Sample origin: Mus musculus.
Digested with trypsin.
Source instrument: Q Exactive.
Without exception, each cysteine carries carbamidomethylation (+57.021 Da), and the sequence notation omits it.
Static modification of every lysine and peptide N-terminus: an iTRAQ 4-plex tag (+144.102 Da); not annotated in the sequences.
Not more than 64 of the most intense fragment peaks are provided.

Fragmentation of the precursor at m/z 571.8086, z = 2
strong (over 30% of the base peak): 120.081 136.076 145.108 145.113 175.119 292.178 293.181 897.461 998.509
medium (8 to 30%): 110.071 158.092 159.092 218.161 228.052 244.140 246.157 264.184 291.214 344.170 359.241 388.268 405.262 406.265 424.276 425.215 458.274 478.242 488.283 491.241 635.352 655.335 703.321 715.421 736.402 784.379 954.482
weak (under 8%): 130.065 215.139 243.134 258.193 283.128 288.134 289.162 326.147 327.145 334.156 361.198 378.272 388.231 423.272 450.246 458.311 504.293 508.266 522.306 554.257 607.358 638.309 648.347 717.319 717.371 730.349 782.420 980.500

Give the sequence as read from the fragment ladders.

From precursor m/z 571.8086 and charge 2+, the neutral mass comes to 1141.603 Da.

y ions, from the C-terminus, starting at water plus a proton (19.018):
y1 175.119: +156.101 = R
y2 361.198: +186.079 = W
y3 508.266: +147.068 = F
y4 655.335: +147.069 = F
y5 784.379: +129.044 = E
y6 897.461: +113.082 = L/I
Spacing between the final y ion and MH+: 245.15 = T with the terminal +144.10

From the N-terminus, the b series, with one proton (1.007) as its origin:
b1 246.157: +245.150 = T with the terminal +144.10
b2 359.241: +113.084 = L/I
b3 488.283: +129.042 = E
b4 635.352: +147.069 = F
b5 782.420: +147.068 = F
Beyond the last b ion, up to the whole peptide (MH+, less water): 342.18 = maybe R + W; order not shown

This spectrum was matched to TLEFFWR, which has a computed mass of 1141.604 Da. The ladders do not distinguish L from I.

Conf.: 99%
Ions assigned:
| m/z | ion |
|---|---|
| 120.081 | immonium F |
| 145.108 | cleaved tag |
| 158.092 | y1-NH3 |
| 159.092 | immonium W |
| 175.119 | y1 |
| 218.161 | a1 |
| 246.157 | b1 |
| 344.170 | y2-NH3 |
| 359.241 | b2 |
| 361.198 | y2 |
| 488.283 | b3 |
| 491.241 | y3-NH3 |
| 508.266 | y3 |
| 607.358 | a4 |
| 635.352 | b4 |
| 638.309 | y4-NH3 |
| 655.335 | y4 |
| 782.420 | b5 |
| 784.379 | y5 |
| 897.461 | y6 |